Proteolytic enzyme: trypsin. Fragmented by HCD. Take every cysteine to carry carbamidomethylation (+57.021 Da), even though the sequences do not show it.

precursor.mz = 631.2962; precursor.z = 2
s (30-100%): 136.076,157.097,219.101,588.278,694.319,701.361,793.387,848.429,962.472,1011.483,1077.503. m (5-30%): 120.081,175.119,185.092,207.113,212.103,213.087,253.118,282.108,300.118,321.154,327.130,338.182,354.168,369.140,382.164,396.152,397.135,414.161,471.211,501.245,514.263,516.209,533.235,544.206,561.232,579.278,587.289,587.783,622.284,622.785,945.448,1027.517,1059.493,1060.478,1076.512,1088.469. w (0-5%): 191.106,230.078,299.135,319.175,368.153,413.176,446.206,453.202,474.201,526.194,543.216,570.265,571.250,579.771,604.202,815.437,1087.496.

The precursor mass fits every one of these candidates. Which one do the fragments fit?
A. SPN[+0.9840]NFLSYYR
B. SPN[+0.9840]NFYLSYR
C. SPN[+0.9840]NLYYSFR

A fits best. Matched fragment ions of the b and y series: 13 for A, 11 for B and 8 for C.

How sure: 99%
Ions assigned:
immonium F: 120.081
immonium Y: 136.076
a2: 157.097
y1: 175.119
b2: 185.092
internal PN[+0.9840]: 213.087
internal N[+0.9840]N: 230.078
b3-H2O: 282.108
b3: 300.118
y2-NH3: 321.154
internal PN[+0.9840]N: 327.130
y2: 338.182
b4-H2O: 396.152
b4-NH3: 397.135
b4: 414.161
internal PN[+0.9840]NF: 474.201
y3: 501.245
a5: 533.235
b5-H2O: 543.216
b5-NH3: 544.206
b5: 561.232
y4-H2O: 570.265
y4-NH3: 571.250
y9++: 587.783
y4: 588.278
p-H2O++: 622.284
p-NH3++: 622.785
y5: 701.361
y6: 848.429
y7-NH3: 945.448
y7: 962.472
y8-H2O: 1059.493
y8-NH3: 1060.478
y8: 1077.503